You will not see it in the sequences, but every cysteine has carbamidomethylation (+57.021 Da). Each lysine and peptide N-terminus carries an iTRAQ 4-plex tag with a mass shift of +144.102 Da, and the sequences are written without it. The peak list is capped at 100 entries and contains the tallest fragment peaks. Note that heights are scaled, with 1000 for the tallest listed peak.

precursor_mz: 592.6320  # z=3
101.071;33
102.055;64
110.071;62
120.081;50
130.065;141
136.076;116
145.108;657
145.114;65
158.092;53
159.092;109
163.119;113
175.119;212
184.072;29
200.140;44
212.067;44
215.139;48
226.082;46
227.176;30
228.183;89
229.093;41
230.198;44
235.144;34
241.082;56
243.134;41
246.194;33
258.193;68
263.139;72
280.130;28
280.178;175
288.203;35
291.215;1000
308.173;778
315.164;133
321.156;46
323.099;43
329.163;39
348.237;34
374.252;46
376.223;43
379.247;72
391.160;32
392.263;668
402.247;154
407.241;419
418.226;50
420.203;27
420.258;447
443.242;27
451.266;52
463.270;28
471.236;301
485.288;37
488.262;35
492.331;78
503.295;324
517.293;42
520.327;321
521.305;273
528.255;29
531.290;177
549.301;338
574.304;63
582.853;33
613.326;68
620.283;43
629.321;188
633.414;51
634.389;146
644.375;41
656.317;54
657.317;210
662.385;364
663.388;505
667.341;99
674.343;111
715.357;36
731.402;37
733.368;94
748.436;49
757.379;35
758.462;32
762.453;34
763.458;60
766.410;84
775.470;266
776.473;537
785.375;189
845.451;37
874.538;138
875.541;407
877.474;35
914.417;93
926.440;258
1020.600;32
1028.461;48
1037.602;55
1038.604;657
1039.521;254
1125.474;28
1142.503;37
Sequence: YYWQENNLETK
Reliability: confident
Next best: none
Modifications: only the fixed ones
Monoisotopic mass: 1774.8770 Da
Matched intensity: 40%
Bonds covered: 10 of 10
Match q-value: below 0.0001
Order not fixed by the main ion series: none
Assigned peaks: 101.071 imm. Q, 102.055 imm. E, 136.076 imm. Y, 145.108 whole tag, 159.092 imm. W, 280.178 a1, 291.215 y1, 308.173 b1, 374.252 y2-H2O, 392.263 y2, 443.242 a2, 471.236 b2, 503.295 y3-H2O, 521.305 y3, 629.321 a3, 634.389 y4, 657.317 b3, 731.402 y5-NH3, 748.436 y5, 757.379 a4, 785.375 b4, 845.451 y6-NH3, 914.417 b5, 1028.461 b6, 1125.474 b7-NH3, 1142.503 b7

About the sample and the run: Sample origin: Mus musculus. Proteolytic enzyme: trypsin. Acquisition was done on Q Exactive.